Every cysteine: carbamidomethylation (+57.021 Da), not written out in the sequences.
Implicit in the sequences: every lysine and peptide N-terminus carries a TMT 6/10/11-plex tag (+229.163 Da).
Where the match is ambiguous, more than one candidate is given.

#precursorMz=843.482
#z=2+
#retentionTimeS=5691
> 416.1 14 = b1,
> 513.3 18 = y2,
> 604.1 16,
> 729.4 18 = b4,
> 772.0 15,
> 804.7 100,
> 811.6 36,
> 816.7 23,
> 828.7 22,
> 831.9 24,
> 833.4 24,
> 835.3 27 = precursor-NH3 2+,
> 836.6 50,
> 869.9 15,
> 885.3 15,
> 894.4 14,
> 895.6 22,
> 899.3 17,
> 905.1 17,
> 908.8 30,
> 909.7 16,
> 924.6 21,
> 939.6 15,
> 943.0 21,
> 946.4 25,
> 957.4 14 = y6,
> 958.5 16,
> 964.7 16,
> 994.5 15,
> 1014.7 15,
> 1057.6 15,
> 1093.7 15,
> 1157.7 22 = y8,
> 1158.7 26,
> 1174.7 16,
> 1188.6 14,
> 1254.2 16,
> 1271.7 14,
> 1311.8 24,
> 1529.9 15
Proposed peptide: WITVGNCLHK - 0.90
Modified residues: only the fixed ones; Elemental formula: C71[13C]8H126N18[15N]2O18S; Theoretical neutral mass: 1684.9489 Da; Share of listed intensity explained: 13%; Bond coverage: 4 of 9; Protein match: Transmembrane protein 11, mitochondrial (TMEM11, P17152); Residues: 74-83; Organism: Homo sapiens; Observed mass: 1684.949 Da; Order taken from the database: T3-V4, G5-L8, H9-K10

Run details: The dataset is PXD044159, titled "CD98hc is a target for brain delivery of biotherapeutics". The specimen is from Homo sapiens. Proteolytic enzyme: trypsin. Instrument: Orbitrap Fusion (fragmentation by CID). Fragment m/z values are accurate only to about 0.5.